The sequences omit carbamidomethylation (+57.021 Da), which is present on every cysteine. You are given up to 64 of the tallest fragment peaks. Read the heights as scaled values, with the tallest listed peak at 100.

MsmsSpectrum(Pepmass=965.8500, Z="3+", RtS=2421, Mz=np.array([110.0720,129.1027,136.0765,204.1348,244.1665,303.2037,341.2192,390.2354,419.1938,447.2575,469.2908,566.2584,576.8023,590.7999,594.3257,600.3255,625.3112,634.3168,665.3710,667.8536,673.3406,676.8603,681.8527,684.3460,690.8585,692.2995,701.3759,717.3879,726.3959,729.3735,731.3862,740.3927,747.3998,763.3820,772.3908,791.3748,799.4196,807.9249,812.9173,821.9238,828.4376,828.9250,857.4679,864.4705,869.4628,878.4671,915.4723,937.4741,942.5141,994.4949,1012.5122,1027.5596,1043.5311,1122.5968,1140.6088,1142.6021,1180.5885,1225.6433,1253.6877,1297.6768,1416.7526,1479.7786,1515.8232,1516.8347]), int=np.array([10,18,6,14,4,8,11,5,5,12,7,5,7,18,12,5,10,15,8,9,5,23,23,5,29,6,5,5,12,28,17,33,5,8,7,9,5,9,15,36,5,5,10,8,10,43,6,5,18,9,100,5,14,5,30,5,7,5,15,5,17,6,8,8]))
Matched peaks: 1012.5122 -> y10; 878.4671 -> b15^2+; 821.9238 -> b14^2+; 740.3927 -> b13^2+; 1140.6088 -> y11; 690.8585 -> b12^2+; 729.3735 -> b6; 681.8527 -> b12-H2O^2+; 129.1027 -> y1-H2O; 942.5141 -> b16^2+; 590.7999 -> b10^2+; 1416.7526 -> y13; 731.3862 -> b13-H2O^2+; 812.9173 -> b14-H2O^2+; 634.3168 -> b11^2+; 1253.6877 -> y12; 1043.5311 -> b9; 204.1348 -> y2; 447.2575 -> y5; 594.3257 -> y6; 625.3112 -> b11-H2O^2+; 110.0720 -> immonium H; 857.4679 -> b7; 869.4628 -> b15-H2O^2+; 994.4949 -> y10-H2O; 1516.8347 -> y14 isotope; 303.2037 -> y3; 1515.8232 -> y14; 469.2908 -> b4; 1180.5885 -> b10; 136.0765 -> immonium Y; 1479.7786 -> b13; 419.1938 -> internal PSYA; 600.3255 -> b5; 390.2354 -> y4; 701.3759 -> a6; 1142.6021 -> b20-H2O^2+; 566.2584 -> internal PSYAF; 1122.5968 -> y11-H2O
Suggested sequence: AIQRMEKGEHSIVYLKPSYAFGSVGK (near certain, 99%)
PTMs: none
Mass error: +5.8 ppm
Bond coverage: 17 of 25
Protein match: Peptidyl-prolyl cis-trans isomerase FKBP4 (FKBP4, Q02790)
Measured neutral mass: 2894.528 Da
Residues whose order the peaks leave open: A1-R4, G8-E9, P17-A20, G25-K26

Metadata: The sample originates from Homo sapiens. The sample was digested using trypsin. Fragmentation was done with HCD.